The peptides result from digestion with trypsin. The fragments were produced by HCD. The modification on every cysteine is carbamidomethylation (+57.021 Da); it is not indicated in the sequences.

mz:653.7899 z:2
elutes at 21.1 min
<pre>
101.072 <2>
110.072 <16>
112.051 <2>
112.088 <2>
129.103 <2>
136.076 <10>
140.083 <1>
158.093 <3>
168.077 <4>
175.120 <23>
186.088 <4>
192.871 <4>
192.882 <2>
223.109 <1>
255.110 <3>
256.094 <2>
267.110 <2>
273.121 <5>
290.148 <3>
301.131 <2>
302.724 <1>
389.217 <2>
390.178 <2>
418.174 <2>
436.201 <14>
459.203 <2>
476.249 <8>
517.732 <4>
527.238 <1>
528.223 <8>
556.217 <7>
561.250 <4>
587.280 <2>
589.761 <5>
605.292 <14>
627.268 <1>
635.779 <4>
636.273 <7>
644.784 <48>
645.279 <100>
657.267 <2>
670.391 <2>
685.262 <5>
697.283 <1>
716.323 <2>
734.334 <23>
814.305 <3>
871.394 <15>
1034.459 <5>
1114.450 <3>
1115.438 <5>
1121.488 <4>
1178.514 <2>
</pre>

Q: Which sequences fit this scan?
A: QGSYHEQ[Deamidated]SVDR
Est. probability: 99%
Could also be: none

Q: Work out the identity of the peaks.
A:
a1: 101.072
imm. H: 110.072
imm. R-NH3: 112.088
imm. Y: 136.076
a2: 158.093
b2-H2O: 168.077
y1: 175.120
b2: 186.088
b3-H2O: 255.110
b3-NH3: 256.094
int(HE): 267.110
b3: 273.121
y2: 290.148
int(YH): 301.131
y3: 389.217
b4-H2O: 418.174
y7++: 436.201
y4: 476.249
y8++: 517.732
b5-NH3: 556.217
y9++: 561.250
y5-H2O: 587.280
y10++: 589.761
y5: 605.292
p-H2O++: 644.784
p-NH3++: 645.279
b6-NH3: 685.262
y6-H2O: 716.323
y6: 734.334
b7-NH3: 814.305
y7: 871.394
y8: 1034.459
b10-H2O: 1114.450
b10-NH3: 1115.438
y9: 1121.488
y10: 1178.514

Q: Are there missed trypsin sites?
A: Zero missed sites.

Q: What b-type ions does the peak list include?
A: b2 and b3.